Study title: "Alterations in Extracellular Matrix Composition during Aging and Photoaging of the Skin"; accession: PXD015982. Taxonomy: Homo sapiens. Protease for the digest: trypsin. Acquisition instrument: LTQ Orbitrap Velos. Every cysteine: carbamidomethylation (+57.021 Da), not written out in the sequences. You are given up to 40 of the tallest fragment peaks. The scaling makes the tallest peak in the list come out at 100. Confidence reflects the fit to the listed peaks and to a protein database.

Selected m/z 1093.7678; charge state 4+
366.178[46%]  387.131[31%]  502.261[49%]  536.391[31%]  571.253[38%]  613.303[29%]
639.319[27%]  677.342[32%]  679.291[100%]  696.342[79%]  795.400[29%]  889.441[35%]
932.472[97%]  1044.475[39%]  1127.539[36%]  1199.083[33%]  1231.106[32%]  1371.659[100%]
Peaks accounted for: 502.261 y4 | 639.319 y5 | 696.342 y6 | 795.400 y7 | 932.472 y8 | 1371.659 y12 | 1231.106 y21^2 | 366.178 b3 | 1044.475 b9 | 571.253 b10^2 | 677.342 b12^2 | 679.291 internal PPPEEE
Proposed peptide: DHLPPPEEEPLVLMCGPPPM(ox)IQYACLPNLDHVGHPTER, probability 0.70; DHLPPPEEEPLVLM(ox)CGPPPMIQYACLPNLDHVGHPTER, probability 0.20
The fragments leave the site open.
Source protein: NADH-cytochrome b5 reductase 3 (CYB5R3, P00387)
Protein positions: 260-297
Observed mass: 4371.042 Da